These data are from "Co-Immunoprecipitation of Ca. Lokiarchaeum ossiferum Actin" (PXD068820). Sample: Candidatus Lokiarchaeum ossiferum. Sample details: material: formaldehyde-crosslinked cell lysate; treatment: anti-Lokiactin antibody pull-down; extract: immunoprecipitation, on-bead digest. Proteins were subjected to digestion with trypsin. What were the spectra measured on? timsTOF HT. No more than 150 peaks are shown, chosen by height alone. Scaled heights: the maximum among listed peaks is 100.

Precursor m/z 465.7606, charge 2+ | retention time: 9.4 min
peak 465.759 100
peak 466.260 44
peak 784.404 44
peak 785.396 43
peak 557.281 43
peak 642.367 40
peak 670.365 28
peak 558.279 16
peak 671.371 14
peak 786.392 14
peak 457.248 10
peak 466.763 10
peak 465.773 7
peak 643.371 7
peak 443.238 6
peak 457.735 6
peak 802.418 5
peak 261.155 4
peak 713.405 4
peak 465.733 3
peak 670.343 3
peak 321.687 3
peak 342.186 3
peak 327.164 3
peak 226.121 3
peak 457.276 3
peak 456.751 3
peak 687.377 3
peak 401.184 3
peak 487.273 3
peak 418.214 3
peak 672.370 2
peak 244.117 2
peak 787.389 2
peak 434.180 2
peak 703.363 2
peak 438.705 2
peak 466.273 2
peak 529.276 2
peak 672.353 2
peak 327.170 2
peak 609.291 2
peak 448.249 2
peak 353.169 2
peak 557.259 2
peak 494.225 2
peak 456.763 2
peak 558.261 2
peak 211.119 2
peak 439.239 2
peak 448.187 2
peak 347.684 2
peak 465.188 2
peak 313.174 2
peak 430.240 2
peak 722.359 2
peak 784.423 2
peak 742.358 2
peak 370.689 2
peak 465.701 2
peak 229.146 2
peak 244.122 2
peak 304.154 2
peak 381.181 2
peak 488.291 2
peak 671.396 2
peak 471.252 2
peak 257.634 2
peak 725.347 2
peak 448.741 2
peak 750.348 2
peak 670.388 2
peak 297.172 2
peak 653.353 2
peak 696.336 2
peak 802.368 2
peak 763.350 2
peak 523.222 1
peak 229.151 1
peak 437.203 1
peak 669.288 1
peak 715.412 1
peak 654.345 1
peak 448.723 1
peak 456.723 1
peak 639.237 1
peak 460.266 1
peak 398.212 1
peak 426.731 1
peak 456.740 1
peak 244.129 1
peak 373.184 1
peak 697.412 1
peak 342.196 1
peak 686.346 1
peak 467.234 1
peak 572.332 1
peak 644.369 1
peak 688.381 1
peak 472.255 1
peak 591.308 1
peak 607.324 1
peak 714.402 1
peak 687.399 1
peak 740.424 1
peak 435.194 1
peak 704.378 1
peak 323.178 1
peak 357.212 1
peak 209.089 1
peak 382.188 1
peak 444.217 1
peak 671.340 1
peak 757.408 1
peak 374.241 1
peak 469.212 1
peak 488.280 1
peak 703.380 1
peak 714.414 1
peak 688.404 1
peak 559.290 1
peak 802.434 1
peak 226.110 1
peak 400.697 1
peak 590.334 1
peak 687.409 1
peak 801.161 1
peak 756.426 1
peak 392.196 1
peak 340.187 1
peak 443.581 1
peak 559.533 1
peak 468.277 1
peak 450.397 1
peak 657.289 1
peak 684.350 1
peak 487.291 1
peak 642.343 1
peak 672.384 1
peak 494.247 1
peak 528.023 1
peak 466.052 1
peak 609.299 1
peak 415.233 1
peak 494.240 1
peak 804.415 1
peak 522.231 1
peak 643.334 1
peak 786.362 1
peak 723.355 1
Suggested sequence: ARNTNLNK
Assignment confidence: very high, 99%
Other possibilities: n/a
Modifications: none; Theoretical neutral mass: 929.5043 Da; Error: +2.5 ppm; Intensity explained: 60%; Cleavages seen: 7 of 7; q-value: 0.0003; From protein: Thiamine pyrophosphate enzyme TPP-binding domain-containing protein (NEF87_002873, A0ABY6HSV5); Position in protein: 208-215; Protein's organism: Candidatus Lokiarchaeum
Peak labels:
* 261.155 = y2 +NK
* 374.241 = y3 +L
* 488.291 = y4 +N
* 703.380 = y6 +NT
* 430.240 = y7++ +R
* 342.186 = b3 +ARN
* 443.238 = b4 +T
* 557.281 = b5 +N
* 670.365 = b6 +L
* 784.404 = b7 +N
* 244.129 = y2-NH3
* 357.212 = y3-NH3
* 471.252 = y4-NH3
* 686.346 = y6-NH3
* 211.119 = b2-NH3
* 327.170 = b6-NH3++
* 642.367 = a6
* 456.751 = parent-H2O++
* 457.248 = parent-NH3++
* 465.759 = parent++
* 466.260 = parent++ iso1
* 466.763 = parent++ iso2
* 558.279 = b5 iso1
* 643.371 = a6 iso1
* 644.369 = a6 iso2
* 671.371 = b6 iso1
* 672.370 = b6 iso2